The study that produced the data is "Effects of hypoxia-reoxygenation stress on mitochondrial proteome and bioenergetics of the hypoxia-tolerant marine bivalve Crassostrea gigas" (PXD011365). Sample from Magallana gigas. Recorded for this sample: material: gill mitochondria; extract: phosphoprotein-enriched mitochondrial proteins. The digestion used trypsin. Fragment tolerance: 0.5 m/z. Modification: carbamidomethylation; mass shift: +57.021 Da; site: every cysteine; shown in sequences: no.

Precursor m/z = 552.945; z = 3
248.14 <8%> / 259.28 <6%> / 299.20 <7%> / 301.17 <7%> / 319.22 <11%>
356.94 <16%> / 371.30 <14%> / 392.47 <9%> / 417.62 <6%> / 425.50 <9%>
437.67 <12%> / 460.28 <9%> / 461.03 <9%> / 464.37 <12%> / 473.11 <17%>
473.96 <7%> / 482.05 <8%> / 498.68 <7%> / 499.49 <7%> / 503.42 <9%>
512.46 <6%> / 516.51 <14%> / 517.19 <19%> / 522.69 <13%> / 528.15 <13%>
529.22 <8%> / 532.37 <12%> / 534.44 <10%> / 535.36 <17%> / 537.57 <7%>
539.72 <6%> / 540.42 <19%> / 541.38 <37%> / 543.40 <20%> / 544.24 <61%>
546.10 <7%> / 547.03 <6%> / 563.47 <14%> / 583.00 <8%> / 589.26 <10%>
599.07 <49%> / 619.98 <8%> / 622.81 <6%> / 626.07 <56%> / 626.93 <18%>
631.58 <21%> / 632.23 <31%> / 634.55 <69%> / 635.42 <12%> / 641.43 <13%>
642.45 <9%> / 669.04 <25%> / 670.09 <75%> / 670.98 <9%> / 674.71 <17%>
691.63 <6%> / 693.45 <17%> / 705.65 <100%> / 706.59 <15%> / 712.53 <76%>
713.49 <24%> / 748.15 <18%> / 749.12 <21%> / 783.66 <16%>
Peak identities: 712.53 (y6) | 356.94 (y6++) | 425.50 (y7++) | 482.05 (y8++) | 563.47 (y9++) | 599.07 (y10++) | 634.55 (y11++) | 670.09 (y12++) | 705.65 (y13++) | 749.12 (y14++) | 248.14 (b2) | 319.22 (b3) | 532.37 (b6) | 301.17 (b3-H2O) | 713.49 (y6 M+1)
Hits:
1. CSAAAAYLHPVVNQR (confidence 0.99)
PTMs: only the fixed ones
Chemical formula: C71H113N23O21S
Protein match: Choline dehydrogenase (CGI_10022237, K1QMH7)
Protein positions: 742-756
Residues the ladder does not order: P10-R15